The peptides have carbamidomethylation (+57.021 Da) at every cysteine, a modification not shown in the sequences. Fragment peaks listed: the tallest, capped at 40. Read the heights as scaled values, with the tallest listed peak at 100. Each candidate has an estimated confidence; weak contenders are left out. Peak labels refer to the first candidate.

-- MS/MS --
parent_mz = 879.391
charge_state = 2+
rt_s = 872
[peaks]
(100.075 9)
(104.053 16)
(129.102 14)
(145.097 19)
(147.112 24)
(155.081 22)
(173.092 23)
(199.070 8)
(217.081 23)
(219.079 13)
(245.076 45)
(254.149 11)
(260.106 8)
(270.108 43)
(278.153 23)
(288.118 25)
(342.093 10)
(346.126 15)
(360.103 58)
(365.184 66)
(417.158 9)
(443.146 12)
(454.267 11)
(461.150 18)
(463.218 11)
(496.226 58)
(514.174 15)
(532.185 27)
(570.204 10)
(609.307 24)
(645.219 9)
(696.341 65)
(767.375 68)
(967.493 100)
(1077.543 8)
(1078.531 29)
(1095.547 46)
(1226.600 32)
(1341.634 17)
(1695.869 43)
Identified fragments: y1 +K (147.112) | y2 +M (278.153) | y3 +S (365.184) | y4 +M (496.226) | y5 +L (609.307) | y6 +S (696.341) | y7 +A (767.375) | y9 +SL (967.493) | y10 +Q (1095.547) | y11 +M (1226.600) | y12 +D (1341.634) | b2 +AT (173.092) | b3 +D (288.118) | b4 +E (417.158) | b5 +D (532.185) | y1-18 (129.102) | y10-18 (1077.543) | y10-17 (1078.531) | b2-18 (155.081) | b3-18 (270.108) | b5-18 (514.174) | b6-18 (645.219) | a2 (145.097) | int. TD-18 (199.070) | int. TD (217.081) | int. MS (219.079) | int. DE (245.076) | int. MQ (260.106) | int. DED-18 (342.093) | int. TDE (346.126) | int. DED (360.103) | int. TDED (461.150) | imm. M (104.053)
Peptide call: ATDEDMQSLASLMSMK
Estimated confidence: 99%
Modified residues: none
Monoisotopic mass: 1756.7682 Da
Intensity explained: 90%
Bond coverage: 13 of 15
Residues the ladder does not order: A1-T2, S8-L9

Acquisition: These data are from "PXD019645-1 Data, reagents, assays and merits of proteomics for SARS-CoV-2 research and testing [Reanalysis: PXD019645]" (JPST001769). Digestion was done with trypsin. The data come from Orbitrap Fusion Lumos.